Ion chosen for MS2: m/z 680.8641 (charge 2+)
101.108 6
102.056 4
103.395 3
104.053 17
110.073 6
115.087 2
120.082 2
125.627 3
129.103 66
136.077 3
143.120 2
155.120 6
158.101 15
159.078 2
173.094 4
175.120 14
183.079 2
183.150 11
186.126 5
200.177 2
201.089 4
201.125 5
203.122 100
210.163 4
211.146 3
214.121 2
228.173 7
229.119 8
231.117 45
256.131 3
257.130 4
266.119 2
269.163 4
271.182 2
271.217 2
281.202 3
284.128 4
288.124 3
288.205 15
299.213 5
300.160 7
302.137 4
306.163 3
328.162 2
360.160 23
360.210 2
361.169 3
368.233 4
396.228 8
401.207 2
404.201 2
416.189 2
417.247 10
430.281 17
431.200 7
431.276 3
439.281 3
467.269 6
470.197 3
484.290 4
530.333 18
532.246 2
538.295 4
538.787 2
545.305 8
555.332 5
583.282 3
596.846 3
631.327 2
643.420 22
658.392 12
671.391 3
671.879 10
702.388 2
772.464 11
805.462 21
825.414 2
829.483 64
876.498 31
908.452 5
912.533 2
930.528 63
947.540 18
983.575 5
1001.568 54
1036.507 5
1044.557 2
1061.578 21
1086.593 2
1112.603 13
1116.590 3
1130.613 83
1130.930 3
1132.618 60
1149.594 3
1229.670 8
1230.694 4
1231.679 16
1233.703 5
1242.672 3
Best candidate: MVEATGEIIEIR
Chance of being right: 99%
Other contenders: nothing close
Formula: C58H101N15O20S | Theoretical neutral mass: 1359.7068 Da | Error: +5.0 ppm | Intensity explained: 55% | Backbone bonds with an ion: 11 of 11 | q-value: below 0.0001 | Protein match: FAD-binding oxidoreductase (C3Y92_05360, A0A4P6HLB4)
Peaks accounted for: a2 = 203.122; y10 = 1130.613; y7 = 829.483; y8 = 930.528; y9 = 1001.568; b2 = 231.117; b3 = 360.160; y5 = 643.420; y4 = 530.333; immonium M = 104.053; y2 = 288.205; y1 = 175.120; y10-H2O = 1112.603; y6 = 772.464; y3 = 417.247; y11 = 1229.670; int VE = 229.119; int VEA = 300.160; b4 = 431.200; int VE-CO = 201.125; int AT = 173.094; immonium E = 102.056; int EAT = 302.137; int EAT-H2O = 284.128; int EA = 201.089; b5 = 532.246; int TG = 159.078; int VEAT = 401.207; int EA-H2O = 183.079

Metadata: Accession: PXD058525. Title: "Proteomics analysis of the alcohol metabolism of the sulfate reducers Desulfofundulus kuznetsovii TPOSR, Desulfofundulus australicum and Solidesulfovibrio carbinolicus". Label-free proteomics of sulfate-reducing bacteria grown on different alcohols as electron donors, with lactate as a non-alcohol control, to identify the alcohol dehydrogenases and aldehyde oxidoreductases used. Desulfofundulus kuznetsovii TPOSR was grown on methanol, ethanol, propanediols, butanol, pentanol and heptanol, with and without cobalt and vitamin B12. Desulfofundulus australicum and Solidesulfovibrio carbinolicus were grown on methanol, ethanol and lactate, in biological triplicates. The sample: material: cells; genotype: wild type; treatment: electron donor: ethanol; dose: 20 mM; medium: sulfate basal medium with cobalt and vitamin B12; time: mid-exponential phase. The peptides come from proteins digested with trypsin. The spectra come from Orbitrap Exploris 480, and fragmentation was by HCD.